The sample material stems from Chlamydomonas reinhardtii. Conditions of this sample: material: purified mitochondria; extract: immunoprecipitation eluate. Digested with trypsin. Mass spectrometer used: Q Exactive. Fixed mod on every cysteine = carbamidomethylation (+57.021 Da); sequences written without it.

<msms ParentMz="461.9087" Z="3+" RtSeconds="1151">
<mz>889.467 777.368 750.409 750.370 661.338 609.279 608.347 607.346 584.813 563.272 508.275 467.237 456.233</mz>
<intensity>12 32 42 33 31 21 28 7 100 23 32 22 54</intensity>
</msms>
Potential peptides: {"SQAAHNPAVFVDK": "90%"}
Chemical formula: C61H94N18O19
Precursor mass error: +7.2 ppm
Share of listed intensity explained: 59%
Bond coverage: 5 of 12
Source protein: Succinate--CoA ligase [ADP-forming] subunit alpha, mitochondrial (CHLRE_03g193850v5, A8IWJ8)
Protein positions: 28-40
Protein's organism: Chlamydomonas reinhardtii
Precursor neutral mass: 1382.704 Da
Termini: one end was not made by the enzyme
What each peak is:
| m/z | ion |
|---|---|
| 456.233 | p-NH3³⁺ |
| 508.275 | y_4 |
| 584.813 | y_11²⁺ |
| 607.346 | y_5 |
| 609.279 | b_6 |
| 777.368 | b_8 |
| 889.467 | y_8 |